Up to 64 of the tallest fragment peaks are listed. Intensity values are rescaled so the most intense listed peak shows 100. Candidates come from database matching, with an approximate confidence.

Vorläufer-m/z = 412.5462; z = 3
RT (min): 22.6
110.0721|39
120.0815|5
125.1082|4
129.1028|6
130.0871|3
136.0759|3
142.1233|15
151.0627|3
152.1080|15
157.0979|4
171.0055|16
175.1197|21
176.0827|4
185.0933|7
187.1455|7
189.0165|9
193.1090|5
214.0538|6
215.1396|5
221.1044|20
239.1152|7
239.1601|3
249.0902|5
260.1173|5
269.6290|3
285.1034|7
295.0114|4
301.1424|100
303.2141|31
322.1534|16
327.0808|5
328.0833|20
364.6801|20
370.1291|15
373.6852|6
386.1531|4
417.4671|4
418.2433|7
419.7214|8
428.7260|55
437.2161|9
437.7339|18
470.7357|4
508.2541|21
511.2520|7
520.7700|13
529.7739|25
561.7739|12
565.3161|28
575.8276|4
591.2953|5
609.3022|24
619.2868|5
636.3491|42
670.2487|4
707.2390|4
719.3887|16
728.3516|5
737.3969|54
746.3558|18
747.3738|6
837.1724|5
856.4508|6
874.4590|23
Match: LTM(+15.99)HTAFDRK (confident)
PTMs: oxidation on M3
Elemental formula: C53H86N16O16S
Calculated monoisotopic mass: 1234.6128 Da
Bonds covered: 8 of 9
From protein: WD repeat and FYVE domain-containing protein 3 (WDFY3, Q8IZQ1)
Position in protein: 3396-3405
Protein's organism: Homo sapiens
Ion assignments:
m/z 110.0721: immonium H
m/z 120.0815: immonium F
m/z 129.1028: y1-H2O
m/z 130.0871: y1-NH3
m/z 152.1080: y2^2
m/z 187.1455: a2
m/z 215.1396: b2
m/z 221.1044: internal-HT-H2O
m/z 239.1152: internal-HT
m/z 249.0902: internal-TM(+15.99)
m/z 285.1034: internal-M(+15.99)H
m/z 303.2141: y2
m/z 386.1531: internal-TM(+15.99)H
m/z 418.2433: y3
m/z 428.7260: y7-H2O^2
m/z 437.7339: y7^2
m/z 511.2520: y8^2
m/z 529.7739: y9-CH4SO^2
m/z 561.7739: y9^2
m/z 565.3161: y4
m/z 636.3491: y5
m/z 719.3887: y6-H2O
m/z 737.3969: y6
m/z 856.4508: y7-H2O
m/z 874.4590: y7

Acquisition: The sample was taken from Homo sapiens. enzyme=trypsin. Note that fragmentation was by HCD.